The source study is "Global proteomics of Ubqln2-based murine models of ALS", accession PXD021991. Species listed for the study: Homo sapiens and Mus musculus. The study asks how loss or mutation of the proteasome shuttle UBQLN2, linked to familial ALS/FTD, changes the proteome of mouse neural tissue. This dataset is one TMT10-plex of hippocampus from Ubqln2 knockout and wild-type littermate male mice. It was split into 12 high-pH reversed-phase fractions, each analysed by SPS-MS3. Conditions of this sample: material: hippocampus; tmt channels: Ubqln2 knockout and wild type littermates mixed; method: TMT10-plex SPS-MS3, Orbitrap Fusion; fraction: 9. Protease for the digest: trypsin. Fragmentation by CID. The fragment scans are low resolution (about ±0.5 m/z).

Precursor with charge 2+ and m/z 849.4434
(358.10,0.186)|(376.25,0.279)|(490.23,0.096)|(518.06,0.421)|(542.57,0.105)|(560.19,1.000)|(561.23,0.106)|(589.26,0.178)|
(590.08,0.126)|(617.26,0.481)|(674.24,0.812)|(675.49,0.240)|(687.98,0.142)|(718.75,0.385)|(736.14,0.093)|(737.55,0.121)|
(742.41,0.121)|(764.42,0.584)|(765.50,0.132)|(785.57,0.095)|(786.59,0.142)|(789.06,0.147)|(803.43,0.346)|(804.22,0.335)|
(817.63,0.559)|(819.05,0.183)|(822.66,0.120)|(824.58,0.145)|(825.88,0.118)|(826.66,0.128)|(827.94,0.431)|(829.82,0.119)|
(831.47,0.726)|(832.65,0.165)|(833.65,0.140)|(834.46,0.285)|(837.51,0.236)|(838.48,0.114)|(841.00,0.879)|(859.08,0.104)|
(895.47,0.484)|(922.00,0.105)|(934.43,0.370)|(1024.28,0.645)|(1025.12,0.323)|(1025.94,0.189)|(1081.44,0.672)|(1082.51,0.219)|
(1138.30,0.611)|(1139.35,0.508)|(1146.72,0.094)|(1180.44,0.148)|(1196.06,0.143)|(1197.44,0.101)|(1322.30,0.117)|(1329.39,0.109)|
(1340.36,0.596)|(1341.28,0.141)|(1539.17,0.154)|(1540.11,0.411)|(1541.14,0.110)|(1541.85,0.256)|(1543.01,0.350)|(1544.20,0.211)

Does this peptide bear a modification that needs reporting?
Yes; a TMT 6/10/11-plex tag on the N-terminus, carbamidomethylation on C2 and a TMT 6/10/11-plex tag on K10.

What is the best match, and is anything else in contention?
(+229.16)-QC(+57.02)VFMENPSK(+229.16) (confident, 99%)

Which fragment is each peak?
{"358.10": "b_1", "376.25": "y_1", "490.23": "a_2", "518.06": "b_2", "560.19": "y_3", "561.23": "y_3 M+1", "589.26": "a_3", "617.26": "b_3", "674.24": "y_4", "764.42": "b_4", "765.50": "b_4 M+1", "803.43": "y_5", "895.47": "b_5", "934.43": "y_6", "1024.28": "b_6", "1025.12": "b_6 M+1", "1081.44": "y_7", "1082.51": "y_7 M+1", "1138.30": "b_7", "1139.35": "b_7 M+1", "1180.44": "y_8", "1340.36": "y_9", "1341.28": "y_9 M+1"}